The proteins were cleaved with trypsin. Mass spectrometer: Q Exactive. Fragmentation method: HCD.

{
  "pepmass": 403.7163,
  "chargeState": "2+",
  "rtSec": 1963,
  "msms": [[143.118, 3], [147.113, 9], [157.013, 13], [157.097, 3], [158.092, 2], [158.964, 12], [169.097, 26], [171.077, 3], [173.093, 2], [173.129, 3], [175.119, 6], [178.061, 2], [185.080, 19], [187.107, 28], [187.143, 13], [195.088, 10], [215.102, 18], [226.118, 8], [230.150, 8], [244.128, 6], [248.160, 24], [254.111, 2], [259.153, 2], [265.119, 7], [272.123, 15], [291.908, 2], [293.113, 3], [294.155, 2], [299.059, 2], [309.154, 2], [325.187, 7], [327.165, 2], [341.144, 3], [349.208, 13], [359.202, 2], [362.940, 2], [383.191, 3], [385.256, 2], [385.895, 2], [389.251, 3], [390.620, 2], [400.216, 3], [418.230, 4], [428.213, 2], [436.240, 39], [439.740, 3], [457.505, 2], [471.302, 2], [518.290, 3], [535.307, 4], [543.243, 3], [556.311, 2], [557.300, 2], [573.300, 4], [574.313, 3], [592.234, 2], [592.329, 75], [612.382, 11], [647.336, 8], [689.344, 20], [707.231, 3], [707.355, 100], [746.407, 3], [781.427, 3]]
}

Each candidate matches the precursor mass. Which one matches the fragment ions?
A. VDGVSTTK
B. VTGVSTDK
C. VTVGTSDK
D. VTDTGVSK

Selected: A, VDGVSTTK.

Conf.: secure
Peak labels: {"147.113": "y1", "157.097": "internal GV", "187.107": "a2", "215.102": "b2", "230.150": "y2-18", "244.128": "a3", "248.160": "y2", "254.111": "b3-18", "259.153": "y5-18^2", "272.123": "b3", "349.208": "y3", "418.230": "y4-18", "436.240": "y4", "535.307": "y5", "574.313": "y6-18", "592.329": "y6", "689.344": "y7-18", "707.355": "y7"}
Likely co-fragmented peptide: YEATVEENKK (3+), giving b2 293.113, y3 389.251, y4 518.290, y5 647.336, y6 746.407